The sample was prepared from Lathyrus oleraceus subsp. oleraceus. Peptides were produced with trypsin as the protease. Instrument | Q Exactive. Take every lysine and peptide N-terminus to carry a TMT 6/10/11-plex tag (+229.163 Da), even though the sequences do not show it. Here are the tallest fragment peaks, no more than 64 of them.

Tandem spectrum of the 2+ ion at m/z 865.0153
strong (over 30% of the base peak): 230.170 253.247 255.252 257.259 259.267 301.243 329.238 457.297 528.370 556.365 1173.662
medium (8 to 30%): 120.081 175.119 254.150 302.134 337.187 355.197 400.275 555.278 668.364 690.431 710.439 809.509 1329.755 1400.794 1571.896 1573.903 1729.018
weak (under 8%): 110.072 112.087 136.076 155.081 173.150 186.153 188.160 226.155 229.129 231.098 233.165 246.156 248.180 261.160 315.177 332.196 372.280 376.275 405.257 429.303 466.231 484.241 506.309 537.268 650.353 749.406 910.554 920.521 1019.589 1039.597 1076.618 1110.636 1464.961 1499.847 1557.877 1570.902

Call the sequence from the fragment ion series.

The precursor at m/z 865.0153 with charge 2+ has a neutral mass of 1728.016 Da.

y ions read from the C-terminal end; the starting point is water plus a proton (19.018):
y1 175.119: +156.101 = R
y2 246.156: +71.037 = A
y4 506.309: +260.153 = possibly F + L/I
y6 690.431: +184.122 = possibly A + L/I
y8 920.521: +230.090 = possibly E + T, or M + V
y9 1019.589: +99.068 = V
y10 1076.618: +57.029 = G
y11 1173.662: +97.044 = P
y ion 1329.755: +156.093 = possibly R, or G + V
y ion 1400.794: +71.039 = A
Last y ion to MH+: 328.23 = V with the terminal +229.16

b ions, from the N-terminus, starting at a proton (1.007):
b1 329.238: +328.231 = V with the terminal +229.16
b2 400.275: +71.037 = A
b3 457.297: +57.022 = G
b4 556.365: +99.068 = V
b6 710.439: +154.074 = possibly G + P
b7 809.509: +99.070 = V
b8 910.554: +101.045 = T
b9 1039.597: +129.043 = E
b10 1110.636: +71.039 = A

From b 1110.636, y 506.309 and the neutral mass: 113.09 = L/I

The steps fix VAGVPGVTEAL<260.153>AR, where a mass stands for residues that they leave open. Each L may be isoleucine.

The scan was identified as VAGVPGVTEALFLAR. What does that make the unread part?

Gap 260.153 -> FL (260.152)
Calculated mass 1728.014 Da; observed 1728.016 Da.

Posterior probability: 0.99
Assignments: imm R-NH3 at 112.087; imm F at 120.081; internal PG at 155.081; y1 at 175.119; y2-NH3 at 229.129; intact tag at 230.170; internal TE at 231.098; internal LF-CO at 233.165; y2 at 246.156; internal GVP at 254.150; internal LF at 261.160; a1 at 301.243; internal TEA at 302.134; b1 at 329.238; internal ALF at 332.196; internal PGVT at 355.197; a2 at 372.280; b2 at 400.275; a3 at 429.303; b3 at 457.297; internal PGVTE at 484.241; y4 at 506.309; a4 at 528.370; internal PGVTEA at 555.278; b4 at 556.365; y6 at 690.431; b6 at 710.439; b7 at 809.509; b8 at 910.554; y8 at 920.521; y9 at 1019.589; b9 at 1039.597; y10 at 1076.618; b10 at 1110.636; y11 at 1173.662; y13 at 1329.755; y14 at 1400.794; precursor at 1729.018